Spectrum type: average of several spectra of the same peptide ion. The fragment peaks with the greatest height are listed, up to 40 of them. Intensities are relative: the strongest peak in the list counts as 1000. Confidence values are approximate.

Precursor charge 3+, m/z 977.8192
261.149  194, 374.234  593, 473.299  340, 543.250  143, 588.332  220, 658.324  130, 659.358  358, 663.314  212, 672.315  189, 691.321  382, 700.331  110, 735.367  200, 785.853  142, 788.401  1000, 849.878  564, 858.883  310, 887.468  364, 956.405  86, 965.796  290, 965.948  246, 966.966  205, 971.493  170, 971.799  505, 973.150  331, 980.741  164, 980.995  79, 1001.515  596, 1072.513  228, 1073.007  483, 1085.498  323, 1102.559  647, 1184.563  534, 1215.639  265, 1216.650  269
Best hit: VPNATDADTSLVGTGSTELTNVEADVLNK
Probability: 90%
Other possibilities: none close
PTMs: none
Calculated monoisotopic mass: 2930.4357 Da
Share of listed intensity explained: 59%
Cleavages seen: 12 of 28
Fragment matches:
261.149  194 y2, 374.234  593 y3, 473.299  340 y4, 543.250  143 none, 588.332  220 y5, 658.324  130 none, 659.358  358 y6, 663.314  212 none, 672.315  189 none, 691.321  382 none, 700.331  110 none, 735.367  200 none, 785.853  142 none, 788.401  1000 y7, 849.878  564 none, 858.883  310 none, 887.468  364 y8, 956.405  86 none, 965.796  290 none, 965.948  246 none, 966.966  205 none, 971.493  170 y19-H2O^2+, 971.799  505 parent-H2O^3+, 973.150  331 none, 980.741  164 none, 980.995  79 none, 1001.515  596 y9, 1072.513  228 none, 1073.007  483 none, 1085.498  323 b11, 1102.559  647 y10, 1184.563  534 b12, 1215.639  265 y11, 1216.650  269 y11 13C

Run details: Origin (species): Zea mays. Note that fragmentation was by CID.